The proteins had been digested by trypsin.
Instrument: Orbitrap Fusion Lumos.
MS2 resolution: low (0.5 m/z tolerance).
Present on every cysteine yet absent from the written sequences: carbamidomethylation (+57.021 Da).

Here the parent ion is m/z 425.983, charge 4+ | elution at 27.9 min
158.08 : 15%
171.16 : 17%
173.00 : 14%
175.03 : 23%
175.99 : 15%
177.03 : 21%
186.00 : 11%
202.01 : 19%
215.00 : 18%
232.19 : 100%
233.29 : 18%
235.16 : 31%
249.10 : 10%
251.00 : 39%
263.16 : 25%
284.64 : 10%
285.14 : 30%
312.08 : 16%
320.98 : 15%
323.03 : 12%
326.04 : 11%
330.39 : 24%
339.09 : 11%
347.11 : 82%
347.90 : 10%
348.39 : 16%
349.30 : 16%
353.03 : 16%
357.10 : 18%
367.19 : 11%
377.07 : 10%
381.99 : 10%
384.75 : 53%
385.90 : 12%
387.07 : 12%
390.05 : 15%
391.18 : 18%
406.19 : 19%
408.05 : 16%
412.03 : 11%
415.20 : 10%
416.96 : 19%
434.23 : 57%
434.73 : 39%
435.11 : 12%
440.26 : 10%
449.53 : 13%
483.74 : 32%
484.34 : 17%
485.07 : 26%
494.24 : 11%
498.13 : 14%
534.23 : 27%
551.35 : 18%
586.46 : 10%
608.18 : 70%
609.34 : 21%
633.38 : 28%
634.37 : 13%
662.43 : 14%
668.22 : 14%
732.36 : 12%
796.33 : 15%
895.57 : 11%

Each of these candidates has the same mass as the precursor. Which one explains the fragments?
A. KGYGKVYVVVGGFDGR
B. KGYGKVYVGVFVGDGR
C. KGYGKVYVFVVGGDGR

The answer is A. Count the b and y ions that match: 14 for A, 11 for B and 12 for C.

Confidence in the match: 99%
Fragment assignments: 158.08 -> a2 or y1-NH3; 175.03 -> y1 or b3^2; 186.00 -> b2; 232.19 -> y2; 347.11 -> y3; 406.19 -> b4; 494.24 -> y4; 534.23 -> b5; 551.35 -> y5; 608.18 -> y6; 609.34 -> y6 13C; 633.38 -> b6; 634.37 -> b6 13C; 796.33 -> b7